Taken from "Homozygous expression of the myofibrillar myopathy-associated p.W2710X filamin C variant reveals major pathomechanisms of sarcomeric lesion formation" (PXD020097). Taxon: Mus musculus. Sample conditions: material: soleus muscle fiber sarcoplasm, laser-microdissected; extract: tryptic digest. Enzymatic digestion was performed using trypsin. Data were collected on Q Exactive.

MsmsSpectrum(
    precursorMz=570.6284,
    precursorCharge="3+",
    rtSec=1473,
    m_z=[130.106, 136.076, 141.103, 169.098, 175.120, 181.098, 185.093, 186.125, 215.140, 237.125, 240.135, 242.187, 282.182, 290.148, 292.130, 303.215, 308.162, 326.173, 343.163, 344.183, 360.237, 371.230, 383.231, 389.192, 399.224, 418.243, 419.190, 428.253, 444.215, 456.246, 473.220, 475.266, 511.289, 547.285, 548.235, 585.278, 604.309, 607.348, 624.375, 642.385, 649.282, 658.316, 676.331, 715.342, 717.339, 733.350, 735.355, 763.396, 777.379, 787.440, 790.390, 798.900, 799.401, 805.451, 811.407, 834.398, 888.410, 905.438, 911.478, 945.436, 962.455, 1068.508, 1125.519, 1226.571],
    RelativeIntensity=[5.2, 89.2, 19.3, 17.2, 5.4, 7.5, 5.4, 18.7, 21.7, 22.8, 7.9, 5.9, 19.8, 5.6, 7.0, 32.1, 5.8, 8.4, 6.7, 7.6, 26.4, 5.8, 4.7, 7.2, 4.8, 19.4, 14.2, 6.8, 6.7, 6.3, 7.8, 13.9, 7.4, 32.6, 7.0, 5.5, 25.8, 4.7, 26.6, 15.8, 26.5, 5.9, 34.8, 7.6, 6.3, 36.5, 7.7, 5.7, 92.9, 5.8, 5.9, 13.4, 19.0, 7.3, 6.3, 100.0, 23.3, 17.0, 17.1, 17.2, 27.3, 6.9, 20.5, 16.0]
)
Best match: IKE(cam)LTYQTEEDRK
Est. probability: 35%
Competing matches: IK(cam)ELTYQTEEDRK (20%); (cam)-IKELTYQTEEDRK (15%); anything else (30%)
These differ only in where the modification sits.
Measured neutral mass: 1708.863 Da
Fragment ions (top candidate): 303.22 y2, 418.24 y3, 547.29 y4, 676.33 y5, 777.38 y6, 389.19 y6 2+, 905.44 y7, 1068.51 y8, 585.28 y9 2+, 798.90 y12 2+, 242.19 b2, 428.25 b3, 642.39 b5, 805.45 b6, 658.32 y5-H2O, 888.41 y7-NH3, 444.22 y7-H2O 2+, 790.39 y12-NH3 2+, 624.38 b5-H2O, 787.44 b6-H2O, 215.14 internal LT, 292.13 internal YQ, 136.08 imm Y, 799.40 y12 2+ isotope